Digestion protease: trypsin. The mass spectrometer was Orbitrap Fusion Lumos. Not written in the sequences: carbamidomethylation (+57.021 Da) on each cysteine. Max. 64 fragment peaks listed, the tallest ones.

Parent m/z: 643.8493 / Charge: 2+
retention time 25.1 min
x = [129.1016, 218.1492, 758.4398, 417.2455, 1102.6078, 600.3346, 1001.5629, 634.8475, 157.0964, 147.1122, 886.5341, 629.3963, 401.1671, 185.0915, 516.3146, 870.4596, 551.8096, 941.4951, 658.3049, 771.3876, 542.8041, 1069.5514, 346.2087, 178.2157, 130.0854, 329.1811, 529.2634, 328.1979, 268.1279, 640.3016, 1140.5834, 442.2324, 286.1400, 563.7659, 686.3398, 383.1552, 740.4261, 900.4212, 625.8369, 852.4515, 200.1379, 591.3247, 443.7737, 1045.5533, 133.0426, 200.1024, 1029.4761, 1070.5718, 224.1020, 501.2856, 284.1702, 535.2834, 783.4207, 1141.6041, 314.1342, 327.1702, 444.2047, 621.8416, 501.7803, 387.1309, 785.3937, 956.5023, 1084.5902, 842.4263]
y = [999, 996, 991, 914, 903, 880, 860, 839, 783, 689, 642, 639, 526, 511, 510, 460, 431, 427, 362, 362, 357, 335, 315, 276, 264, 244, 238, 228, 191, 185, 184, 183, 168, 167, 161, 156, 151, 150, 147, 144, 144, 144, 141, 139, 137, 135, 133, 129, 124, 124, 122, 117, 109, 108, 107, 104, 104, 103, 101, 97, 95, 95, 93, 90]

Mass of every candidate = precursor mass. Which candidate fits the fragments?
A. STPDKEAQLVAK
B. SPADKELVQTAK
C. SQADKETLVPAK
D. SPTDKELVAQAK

It is D, SPTDKELVAQAK. Count the b and y ions that match: 16 for A, 9 for B, 6 for C and 25 for D.

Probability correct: 0.99
Marked peaks:
ion	m/z
y1	147.1122
y2	218.1492
y3	346.2087
y4	417.2455
y5	516.3146
y6	629.3963
y7	758.4398
y8	886.5341
y8^2	443.7737
y9	1001.5629
y9^2	501.2856
y10	1102.6078
y10^2	551.8096
y11^2	600.3346
b2	185.0915
b3	286.1400
b4	401.1671
b5	529.2634
b6	658.3049
b7	771.3876
b8	870.4596
b9	941.4951
b10	1069.5514
b10^2	535.2834
b11	1140.5834
y1-H2O	129.1016
y1-NH3	130.0854
y2-H2O	200.1379
y3-H2O	328.1979
y3-NH3	329.1811
y7-H2O	740.4261
y10-H2O	1084.5902
y10-H2O^2	542.8041
y11-H2O^2	591.3247
b3-H2O	268.1279
b4-H2O	383.1552
b8-H2O	852.4515
a2	157.0964
precursor-H2O^2	634.8475
AQ internal	200.1024
PTD internal	314.1342
PTDK internal	442.2324